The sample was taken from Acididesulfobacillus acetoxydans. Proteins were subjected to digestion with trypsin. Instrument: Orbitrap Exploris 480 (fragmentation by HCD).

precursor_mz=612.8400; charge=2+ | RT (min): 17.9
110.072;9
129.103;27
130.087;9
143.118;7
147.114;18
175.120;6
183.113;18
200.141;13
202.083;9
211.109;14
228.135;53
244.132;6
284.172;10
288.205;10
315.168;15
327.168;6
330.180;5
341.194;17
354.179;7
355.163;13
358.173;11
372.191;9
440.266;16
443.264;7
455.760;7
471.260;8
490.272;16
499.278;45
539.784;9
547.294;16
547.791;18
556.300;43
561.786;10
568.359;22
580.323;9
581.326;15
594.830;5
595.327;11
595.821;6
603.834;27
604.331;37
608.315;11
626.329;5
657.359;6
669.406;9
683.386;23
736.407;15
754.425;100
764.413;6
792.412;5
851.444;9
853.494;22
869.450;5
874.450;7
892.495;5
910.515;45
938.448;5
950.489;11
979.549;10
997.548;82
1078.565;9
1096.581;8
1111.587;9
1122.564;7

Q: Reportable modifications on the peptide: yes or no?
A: No, nothing to report.

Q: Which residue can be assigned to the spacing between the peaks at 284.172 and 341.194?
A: The step is 57.022; glycine (G) has residue mass 57.021 and matches it.

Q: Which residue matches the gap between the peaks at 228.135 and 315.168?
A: The two peaks differ by 87.033; this matches serine (S), residue mass 87.032.

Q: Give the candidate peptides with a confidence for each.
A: LNSGVADKVGHK, probability 99%

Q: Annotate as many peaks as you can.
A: {"imm. H": 110.072, "y1-18": 129.103, "y1-17": 130.087, "y1": 147.114, "a2": 200.141, "int. NS": 202.083, "b2-17": 211.109, "b2": 228.135, "int. DK": 244.132, "y2": 284.172, "b3": 315.168, "y3": 341.194, "b4-18": 354.179, "b4-17": 355.163, "int. NSGV": 358.173, "b4": 372.191, "y4": 440.266, "a5": 443.264, "y9^2": 455.760, "b5": 471.260, "y10-18^2": 490.272, "y10^2": 499.278, "b11^2": 539.784, "y11-18^2": 547.294, "y11-17^2": 547.791, "y11^2": 556.300, "y5": 568.359, "prec-18^2": 603.834, "prec-17^2": 604.331, "y6": 683.386, "y7-18": 736.407, "y7": 754.425, "y8": 853.494, "y9": 910.515, "y10": 997.548, "b11": 1078.565, "y11": 1111.587}

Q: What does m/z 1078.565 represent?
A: m/z 1078.565 corresponds to b11, i.e. the first 11 residues (LNSGVADKVGH), charge 1+.

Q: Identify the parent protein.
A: CO dehydrogenase/acetyl-CoA synthase delta subunit, TIM barrel (DEACI_1303, A0A8S0VXF1), residues 389 to 400.

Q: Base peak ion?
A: The identity of the m/z 754.425 peak is y7: the last 7 residues (ADKVGHK), charge 1+.

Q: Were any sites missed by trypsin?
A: The sequence shows 1: after K8.